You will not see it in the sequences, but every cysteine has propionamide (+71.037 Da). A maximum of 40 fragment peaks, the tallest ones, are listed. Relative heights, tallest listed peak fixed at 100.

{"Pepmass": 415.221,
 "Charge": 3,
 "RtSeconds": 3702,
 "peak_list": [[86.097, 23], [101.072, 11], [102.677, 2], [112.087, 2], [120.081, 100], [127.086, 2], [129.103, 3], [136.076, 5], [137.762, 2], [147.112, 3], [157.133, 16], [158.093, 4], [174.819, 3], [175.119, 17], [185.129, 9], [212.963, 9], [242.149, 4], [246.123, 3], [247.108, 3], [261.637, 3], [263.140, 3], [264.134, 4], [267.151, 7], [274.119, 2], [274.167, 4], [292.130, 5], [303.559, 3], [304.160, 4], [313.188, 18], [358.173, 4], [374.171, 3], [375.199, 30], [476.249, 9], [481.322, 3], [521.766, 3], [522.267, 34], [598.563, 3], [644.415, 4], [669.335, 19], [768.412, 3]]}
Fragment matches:
mz,ion
175.119,y1
304.160,y2
375.199,y3
522.267,y4
261.637,y4++
669.335,y5
768.412,y6
185.129,b2
313.188,b3
476.249,b4
158.093,y1-NH3
358.173,y3-NH3
157.133,a2
242.149,internal-LQ
263.140,internal-YV
264.134,internal-QY-CO
292.130,internal-QY
86.097,immonium L/I
101.072,immonium Q
112.087,immonium R-NH3
120.081,immonium F
136.076,immonium Y
ID: ALQYVFFAER
P(correct): 99%
Elemental formula: C60H86N14O15 | Share of listed intensity explained: 84% | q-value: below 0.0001 | Protein: Peroxisomal bifunctional enzyme (EHHADH, A0AAA9SND8) | Location: 267-276 | Stretches of unproven order: A1-L2

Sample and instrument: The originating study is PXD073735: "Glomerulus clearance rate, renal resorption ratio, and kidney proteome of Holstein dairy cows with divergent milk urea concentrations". Taxon: Bos taurus. The sample: strain: German Holstein; material: kidney cortex and medulla; medium: total mixed ration, 15% crude protein. The proteins had been digested by trypsin. Mass spectrometer used: Q Exactive HF.